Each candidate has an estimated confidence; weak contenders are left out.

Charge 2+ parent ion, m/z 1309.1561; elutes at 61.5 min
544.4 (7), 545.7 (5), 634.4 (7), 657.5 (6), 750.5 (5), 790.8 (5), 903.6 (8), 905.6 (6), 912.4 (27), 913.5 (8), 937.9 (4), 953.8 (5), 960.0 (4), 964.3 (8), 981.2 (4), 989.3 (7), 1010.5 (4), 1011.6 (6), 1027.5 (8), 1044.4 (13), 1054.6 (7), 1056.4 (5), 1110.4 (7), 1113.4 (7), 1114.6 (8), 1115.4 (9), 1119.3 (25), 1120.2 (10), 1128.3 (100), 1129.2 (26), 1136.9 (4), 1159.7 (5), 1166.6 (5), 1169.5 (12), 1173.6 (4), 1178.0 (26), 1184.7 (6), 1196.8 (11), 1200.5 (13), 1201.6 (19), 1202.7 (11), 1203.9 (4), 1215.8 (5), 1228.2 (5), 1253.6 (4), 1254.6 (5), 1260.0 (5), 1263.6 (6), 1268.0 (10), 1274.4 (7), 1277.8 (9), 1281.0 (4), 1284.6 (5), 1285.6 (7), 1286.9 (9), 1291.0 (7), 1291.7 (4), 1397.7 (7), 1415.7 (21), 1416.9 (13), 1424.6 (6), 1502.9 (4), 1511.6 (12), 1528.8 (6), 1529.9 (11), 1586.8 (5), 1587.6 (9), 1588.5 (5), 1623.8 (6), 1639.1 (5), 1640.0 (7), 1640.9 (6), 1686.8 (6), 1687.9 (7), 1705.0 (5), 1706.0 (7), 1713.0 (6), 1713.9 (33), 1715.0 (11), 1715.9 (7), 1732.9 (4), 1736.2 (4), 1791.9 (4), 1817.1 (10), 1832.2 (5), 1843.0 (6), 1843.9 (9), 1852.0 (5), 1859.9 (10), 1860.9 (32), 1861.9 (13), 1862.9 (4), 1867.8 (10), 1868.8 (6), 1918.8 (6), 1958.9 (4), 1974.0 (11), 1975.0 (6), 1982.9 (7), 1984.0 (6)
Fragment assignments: 634.4 [y5], 912.4 [y7], 1027.5 [y8], 1114.6 [y9], 1201.6 [y10], 1415.7 [y12], 1528.8 [y13], 1861.9 [y16], 1044.4 [y18++], 1128.3 [y20++], 903.6 [b8], 1416.9 [b13], 1706.0 [b16], 1010.5 [y8-NH3], 1284.6 [y11-H2O], 1285.6 [y11-NH3], 1397.7 [y12-H2O], 1843.9 [y16-H2O], 1687.9 [b16-H2O], 1852.0 [b17-NH3], 913.5 [y7 isotope], 1862.9 [y16 isotope]
Candidates: {"VYVPALIFGQ[Deamidated]LLTSSN[Deamidated]YDDDEKK": 0.55, "VYVPALIFGQLLTSSN[Deamidated]YDDDEKK at M+1": 0.35}
A deamidated peptide is hard to tell from a heavier isotope of the unmodified one.
Observed mass: 2616.298 Da

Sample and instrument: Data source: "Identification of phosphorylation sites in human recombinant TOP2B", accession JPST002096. Biological source: Homo sapiens. Experimental condition: strain: HEK293 (protein source); material: recombinant deubiquitinated TOP2B protein, gel band; method: nano C18 LC-MS/MS, LTQ-Orbitrap Velos Pro, CID top-10. Digested with trypsin. Method used for fragmentation: CID. Low-resolution MS/MS; allow 0.5 m/z on fragment masses.